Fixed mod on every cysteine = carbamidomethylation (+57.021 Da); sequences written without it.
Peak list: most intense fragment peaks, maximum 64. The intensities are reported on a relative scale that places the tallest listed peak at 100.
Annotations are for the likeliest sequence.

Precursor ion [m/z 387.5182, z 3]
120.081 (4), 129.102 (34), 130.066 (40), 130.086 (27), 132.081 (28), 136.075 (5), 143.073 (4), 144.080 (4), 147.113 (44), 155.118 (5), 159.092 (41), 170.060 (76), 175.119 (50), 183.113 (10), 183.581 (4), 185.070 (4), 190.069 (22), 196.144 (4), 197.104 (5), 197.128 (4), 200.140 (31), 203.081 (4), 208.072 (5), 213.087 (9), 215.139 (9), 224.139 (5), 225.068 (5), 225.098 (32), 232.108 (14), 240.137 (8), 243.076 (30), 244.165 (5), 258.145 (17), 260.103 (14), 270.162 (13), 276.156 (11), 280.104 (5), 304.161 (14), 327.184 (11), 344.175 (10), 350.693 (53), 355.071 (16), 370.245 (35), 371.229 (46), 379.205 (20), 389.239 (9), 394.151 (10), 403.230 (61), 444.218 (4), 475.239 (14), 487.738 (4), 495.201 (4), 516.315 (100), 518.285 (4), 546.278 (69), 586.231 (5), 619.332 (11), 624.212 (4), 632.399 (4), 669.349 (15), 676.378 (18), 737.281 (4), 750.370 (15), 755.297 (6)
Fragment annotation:
129.102 → y1-H2O
130.066 → y2-NH3 2+
130.086 → y1-NH3
147.113 → y1
159.092 → W immonium
258.145 → y2-H2O
276.156 → y2
371.229 → y3-H2O
389.239 → y3
444.218 → y7 2+
487.738 → y8 2+
518.285 → y4
619.332 → y5
750.370 → y6
Best candidate: WSHMTELEK (prob. 99%)
Mods: none
Error: -0.4 ppm
Matched intensity: 26%
Bonds covered: 8 of 8
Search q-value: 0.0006
Order not fixed by the main ion series: none

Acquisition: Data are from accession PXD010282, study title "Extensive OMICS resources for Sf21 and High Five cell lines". The study's record names Spodoptera frugiperda and Trichoplusia ni. The protease used was trypsin. Fragment peaks have been charge-reduced to 1+ wherever their charge could be determined.